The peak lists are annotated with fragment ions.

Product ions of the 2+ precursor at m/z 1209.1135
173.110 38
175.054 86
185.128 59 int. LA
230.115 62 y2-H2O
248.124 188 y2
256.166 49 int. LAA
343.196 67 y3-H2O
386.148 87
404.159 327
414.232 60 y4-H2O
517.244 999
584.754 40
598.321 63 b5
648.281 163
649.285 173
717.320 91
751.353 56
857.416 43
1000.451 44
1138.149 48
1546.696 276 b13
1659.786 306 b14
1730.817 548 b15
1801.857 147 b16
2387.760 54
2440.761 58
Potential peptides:
1. LDIQQGM(ox)LGDC(cam)WLLAAIAALTQ 90%
Formula: C106H173N27O33S2
Calculated monoisotopic mass: 2416.2131 Da
Error: -0.3 ppm
Explained intensity: 44%
Bond coverage: 6 of 21
Neutral mass: 2416.212 Da
Cleavage: one end was not made by the enzyme

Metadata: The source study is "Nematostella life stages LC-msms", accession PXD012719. Sample organism: Nematostella vectensis. Protein cleavage by trypsin. Analysis was carried out on Q Exactive. Where isotope peaks gave a fragment's charge, it was converted to its singly charged m/z.